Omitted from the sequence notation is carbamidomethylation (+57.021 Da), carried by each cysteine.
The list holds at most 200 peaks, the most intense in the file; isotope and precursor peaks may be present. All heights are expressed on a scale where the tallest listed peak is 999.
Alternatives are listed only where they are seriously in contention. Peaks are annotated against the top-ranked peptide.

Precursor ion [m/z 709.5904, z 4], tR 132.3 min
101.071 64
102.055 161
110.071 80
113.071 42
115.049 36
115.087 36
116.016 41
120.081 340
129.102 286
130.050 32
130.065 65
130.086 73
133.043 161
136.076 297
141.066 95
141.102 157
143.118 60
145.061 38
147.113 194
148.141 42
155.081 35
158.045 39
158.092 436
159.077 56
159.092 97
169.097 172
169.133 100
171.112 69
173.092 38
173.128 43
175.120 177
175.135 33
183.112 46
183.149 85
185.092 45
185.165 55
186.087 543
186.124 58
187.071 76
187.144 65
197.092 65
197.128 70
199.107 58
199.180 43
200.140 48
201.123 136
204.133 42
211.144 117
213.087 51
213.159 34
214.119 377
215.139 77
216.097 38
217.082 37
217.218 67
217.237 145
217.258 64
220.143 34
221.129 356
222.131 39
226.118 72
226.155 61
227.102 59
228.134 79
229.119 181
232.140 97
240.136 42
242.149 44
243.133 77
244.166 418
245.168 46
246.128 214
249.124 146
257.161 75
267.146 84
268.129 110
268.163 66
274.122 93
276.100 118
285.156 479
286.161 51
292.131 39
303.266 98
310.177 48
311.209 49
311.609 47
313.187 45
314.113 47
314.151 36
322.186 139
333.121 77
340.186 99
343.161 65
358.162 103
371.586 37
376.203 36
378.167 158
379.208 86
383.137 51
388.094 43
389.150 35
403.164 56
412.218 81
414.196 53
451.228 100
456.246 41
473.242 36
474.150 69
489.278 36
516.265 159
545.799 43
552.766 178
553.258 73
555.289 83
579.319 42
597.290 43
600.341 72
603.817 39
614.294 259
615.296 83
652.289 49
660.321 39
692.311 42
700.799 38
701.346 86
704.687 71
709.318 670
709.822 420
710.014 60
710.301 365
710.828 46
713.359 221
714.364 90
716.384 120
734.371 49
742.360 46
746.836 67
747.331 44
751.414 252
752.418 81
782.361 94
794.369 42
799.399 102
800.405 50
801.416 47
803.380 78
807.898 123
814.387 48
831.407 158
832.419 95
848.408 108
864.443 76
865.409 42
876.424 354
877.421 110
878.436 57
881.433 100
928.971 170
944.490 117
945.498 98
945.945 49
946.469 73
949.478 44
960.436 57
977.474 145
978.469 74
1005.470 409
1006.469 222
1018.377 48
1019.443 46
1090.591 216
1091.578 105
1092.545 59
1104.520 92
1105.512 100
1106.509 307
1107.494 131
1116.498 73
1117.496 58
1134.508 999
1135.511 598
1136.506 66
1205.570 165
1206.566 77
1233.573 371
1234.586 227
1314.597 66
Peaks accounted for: 147.113 (y1), 848.408 (y7), 1105.512 (y10), 553.258 (y10^2), 746.836 (y13^2), 803.380 (y14^2), 945.945 (y17^2), 249.124 (b2), 129.102 (y1-H2O), 130.086 (y1-NH3), 1314.597 (y12-H2O), 794.369 (y14-H2O^2), 221.129 (a2), 101.071 (imm Q), 102.055 (imm E), 120.081 (imm F), 133.043 (imm C(cam)), 222.131 (a2 isotope), 747.331 (y13^2 isotope)
Possible sequences:
- TFPTVNPSTGEVICQVAEGDKEDVDK: low
Precursor neutral mass: 2834.332 Da

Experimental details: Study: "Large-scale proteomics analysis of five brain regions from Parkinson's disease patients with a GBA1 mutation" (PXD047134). In terms of species, the sample is from Homo sapiens. Recorded for this sample: material: brain tissue; clinical group: idiopathic Parkinson's disease. Proteolysis: trypsin. Fragment spectra were generated by HCD and measured on Q Exactive HF.